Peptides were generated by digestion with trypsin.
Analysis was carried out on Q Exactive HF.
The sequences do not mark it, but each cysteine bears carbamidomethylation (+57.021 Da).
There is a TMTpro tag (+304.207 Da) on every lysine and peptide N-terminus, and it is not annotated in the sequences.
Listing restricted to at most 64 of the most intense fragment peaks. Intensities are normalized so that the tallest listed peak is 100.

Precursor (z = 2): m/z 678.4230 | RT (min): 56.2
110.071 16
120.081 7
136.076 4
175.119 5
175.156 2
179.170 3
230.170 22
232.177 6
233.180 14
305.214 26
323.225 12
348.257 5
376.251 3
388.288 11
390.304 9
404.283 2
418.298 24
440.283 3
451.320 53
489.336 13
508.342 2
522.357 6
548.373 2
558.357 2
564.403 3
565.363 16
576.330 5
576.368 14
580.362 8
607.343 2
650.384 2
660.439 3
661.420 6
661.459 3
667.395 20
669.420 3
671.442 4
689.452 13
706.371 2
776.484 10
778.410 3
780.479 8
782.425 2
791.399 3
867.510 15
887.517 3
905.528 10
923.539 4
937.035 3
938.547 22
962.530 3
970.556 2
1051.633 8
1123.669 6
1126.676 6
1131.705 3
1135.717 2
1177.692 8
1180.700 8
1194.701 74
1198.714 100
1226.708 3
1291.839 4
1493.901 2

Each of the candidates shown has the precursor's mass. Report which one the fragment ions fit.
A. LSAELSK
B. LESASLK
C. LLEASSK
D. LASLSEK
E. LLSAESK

Option D.

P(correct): 99%
Marked peaks: 451.320: y1 | 305.214: cleaved tag | 418.298: b1 | 938.547: y6 | 667.395: y3 | 867.510: y5 | 576.368: b3 | 689.452: b4 | 489.336: b2 | 905.528: b6 | 776.484: b5 | 390.304: a1 | 580.362: y2 | 780.479: y4 | 671.442: b4-H2O | 661.459: a4 | 669.420: parent-H2O²⁺ | 887.517: b6-H2O | 548.373: a3 | 558.357: b3-H2O